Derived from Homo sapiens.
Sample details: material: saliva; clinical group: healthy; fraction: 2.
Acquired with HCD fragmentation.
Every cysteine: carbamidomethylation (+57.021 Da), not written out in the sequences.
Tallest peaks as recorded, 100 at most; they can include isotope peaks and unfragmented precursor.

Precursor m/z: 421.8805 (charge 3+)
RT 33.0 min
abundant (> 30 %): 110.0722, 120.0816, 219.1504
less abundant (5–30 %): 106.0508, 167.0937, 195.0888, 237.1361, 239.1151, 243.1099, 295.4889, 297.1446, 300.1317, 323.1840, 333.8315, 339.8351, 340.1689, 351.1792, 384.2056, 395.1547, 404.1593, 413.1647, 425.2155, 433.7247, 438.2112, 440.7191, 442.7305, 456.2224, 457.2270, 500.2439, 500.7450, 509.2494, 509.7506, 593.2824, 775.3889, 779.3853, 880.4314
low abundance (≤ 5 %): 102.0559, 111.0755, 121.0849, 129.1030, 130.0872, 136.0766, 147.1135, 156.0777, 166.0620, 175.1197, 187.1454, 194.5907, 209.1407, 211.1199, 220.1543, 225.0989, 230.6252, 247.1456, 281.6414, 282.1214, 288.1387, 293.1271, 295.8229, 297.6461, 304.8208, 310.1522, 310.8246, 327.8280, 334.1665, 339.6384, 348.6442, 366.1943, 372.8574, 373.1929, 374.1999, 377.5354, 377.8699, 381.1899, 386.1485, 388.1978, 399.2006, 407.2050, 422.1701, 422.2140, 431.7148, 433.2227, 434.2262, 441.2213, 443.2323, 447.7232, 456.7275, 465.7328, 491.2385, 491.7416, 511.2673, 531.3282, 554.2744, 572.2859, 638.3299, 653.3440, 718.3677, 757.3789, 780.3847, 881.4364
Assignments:
immonium H	110.0722
immonium F	120.0816
a2	219.1504
y10+++	339.8351
y5	456.2224
y10++	509.2494
y10-H2O++	500.2439
y6++	297.1446
y10+++ iso1	340.1689
int. HT	239.1151
int. HG	195.0888
int. HG-CO	167.0937
y6	593.2824
y9++	440.7191
int. HGVG	351.1792
y10-H2O++ iso1	500.7450
y2	243.1099
y3	300.1317
y9	880.4314
int. VH	237.1361
y10++ iso1	509.7506
int. VHTS	425.2155
b3	384.2056
y8	779.3853
y5-H2O	438.2112
y1	106.0508
y5 iso1	457.2270
b2	247.1456
b6-H2O	653.3440
y9++ iso1	441.2213
a2 iso1	220.1543
y6-H2O++	288.1387
y11+++	372.8574
immonium F iso1	121.0849
y2-H2O	225.0989
y3-H2O	282.1214
b8++	433.2227
immonium H iso1	111.0755
b5-H2O	554.2744
y9 iso1	881.4364
int. HT-CO	211.1199
y9-H2O++	431.7148
b5	572.2859
y6++ iso1	297.6461
b10++	511.2673
y4	399.2006
b3-H2O	366.1943
y4-H2O	381.1899
int. VH-CO	209.1407
y11+++ iso1	373.1929
y8 iso1	780.3847
Matches: {"FVHTSVHGVGHS": "99%"}
Mods: none
Molecular formula: C56H82N18O16
Precursor mass error: +3.2 ppm
Matched intensity: 73%
Protein: Phosphopentomutase (PGM2, Q96G03)
Neutral mass: 1262.620 Da
Order taken from the database: none